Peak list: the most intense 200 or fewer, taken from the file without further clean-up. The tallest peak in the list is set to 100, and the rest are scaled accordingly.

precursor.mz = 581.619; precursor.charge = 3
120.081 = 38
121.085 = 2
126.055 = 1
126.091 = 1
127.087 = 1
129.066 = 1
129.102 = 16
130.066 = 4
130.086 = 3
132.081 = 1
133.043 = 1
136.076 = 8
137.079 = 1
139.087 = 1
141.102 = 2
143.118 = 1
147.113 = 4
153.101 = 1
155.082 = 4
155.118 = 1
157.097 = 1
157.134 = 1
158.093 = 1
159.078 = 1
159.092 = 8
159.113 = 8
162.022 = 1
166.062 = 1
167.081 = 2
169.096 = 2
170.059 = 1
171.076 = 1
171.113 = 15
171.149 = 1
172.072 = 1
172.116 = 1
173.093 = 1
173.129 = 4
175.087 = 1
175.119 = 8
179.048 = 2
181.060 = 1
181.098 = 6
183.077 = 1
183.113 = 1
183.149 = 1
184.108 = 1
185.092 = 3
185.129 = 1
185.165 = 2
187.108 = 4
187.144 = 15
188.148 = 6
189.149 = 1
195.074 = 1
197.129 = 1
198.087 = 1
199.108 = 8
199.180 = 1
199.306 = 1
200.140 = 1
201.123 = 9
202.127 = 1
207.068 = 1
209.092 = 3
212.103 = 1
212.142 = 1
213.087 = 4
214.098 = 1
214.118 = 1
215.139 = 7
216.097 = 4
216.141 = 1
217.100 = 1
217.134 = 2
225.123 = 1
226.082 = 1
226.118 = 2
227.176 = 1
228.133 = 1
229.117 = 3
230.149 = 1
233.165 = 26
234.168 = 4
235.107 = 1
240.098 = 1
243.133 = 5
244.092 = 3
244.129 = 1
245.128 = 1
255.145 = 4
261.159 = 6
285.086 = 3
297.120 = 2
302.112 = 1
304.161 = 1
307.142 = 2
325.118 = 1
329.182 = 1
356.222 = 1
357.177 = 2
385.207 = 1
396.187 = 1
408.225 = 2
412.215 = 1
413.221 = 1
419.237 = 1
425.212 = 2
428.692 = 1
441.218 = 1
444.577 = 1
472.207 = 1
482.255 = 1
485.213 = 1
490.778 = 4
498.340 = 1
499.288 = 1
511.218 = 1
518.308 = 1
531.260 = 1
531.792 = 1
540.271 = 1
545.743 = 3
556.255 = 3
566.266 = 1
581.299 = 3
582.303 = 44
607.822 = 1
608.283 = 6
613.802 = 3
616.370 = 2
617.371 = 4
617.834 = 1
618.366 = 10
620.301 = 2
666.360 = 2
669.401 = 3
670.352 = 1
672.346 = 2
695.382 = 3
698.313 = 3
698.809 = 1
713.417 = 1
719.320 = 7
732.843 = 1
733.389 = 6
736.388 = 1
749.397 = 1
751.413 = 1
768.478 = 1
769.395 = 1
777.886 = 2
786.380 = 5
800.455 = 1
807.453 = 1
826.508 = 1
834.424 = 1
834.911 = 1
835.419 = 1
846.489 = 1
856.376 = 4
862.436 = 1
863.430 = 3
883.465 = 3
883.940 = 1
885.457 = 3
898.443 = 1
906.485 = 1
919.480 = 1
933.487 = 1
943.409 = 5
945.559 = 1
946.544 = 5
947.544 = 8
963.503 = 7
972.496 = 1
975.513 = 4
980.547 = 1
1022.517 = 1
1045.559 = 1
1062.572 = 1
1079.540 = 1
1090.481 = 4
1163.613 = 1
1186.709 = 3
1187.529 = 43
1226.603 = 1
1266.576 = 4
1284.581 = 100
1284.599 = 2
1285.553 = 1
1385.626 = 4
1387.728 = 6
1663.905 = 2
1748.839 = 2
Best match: FIPTPPFSHYMYSR
Certainty: very strong, 99%
Mods: none
Elemental formula: C84H115N19O20S
Calculated mass: 1741.8286 Da
Intensity explained: 44%
Bonds covered: 11 of 13
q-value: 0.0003
Protein match: dihydropyrimidinase (NEMVEDRAFT_v1g161336, A7RPQ7)
Protein positions: 462-475
Taxon: Nematostella vectensis
Precursor neutral mass: 1741.835 Da
Stretches of unproven order: F1-I2, Y12-S13
Fragment assignments:
ion	m/z
Imm-F	120.081
Imm-F isotope	121.085
Imm-Y	136.076
Imm-Y isotope	137.079
y(1)-NH3+	158.093
internal PT-CO	171.113
internal PT-CO isotope	172.116
y(1)+	175.119
internal PT-H2O	181.098
internal PT	199.108
a(2)+	233.165
a(2)+ isotope	234.168
internal FS	235.107
y(2)-NH3+	245.128
b(2)+	261.159
y(3)+	425.212
y(6)++	428.692
y(7)++	472.207
y(8)++	545.743
y(4)+	556.255
y(5)+	719.320
y(12)-H2O++	732.843
y(6)+	856.376
y(7)+	943.409
y(8)+	1090.481
y(9)+	1187.529
y(10)-H2O+	1266.576
y(10)+	1284.581
y(11)+	1385.626

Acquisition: Organism: Nematostella vectensis. Digestion protease: trypsin. Measurements were performed with Q Exactive as the instrument. Where isotope peaks gave a fragment's charge, it was converted to its singly charged m/z.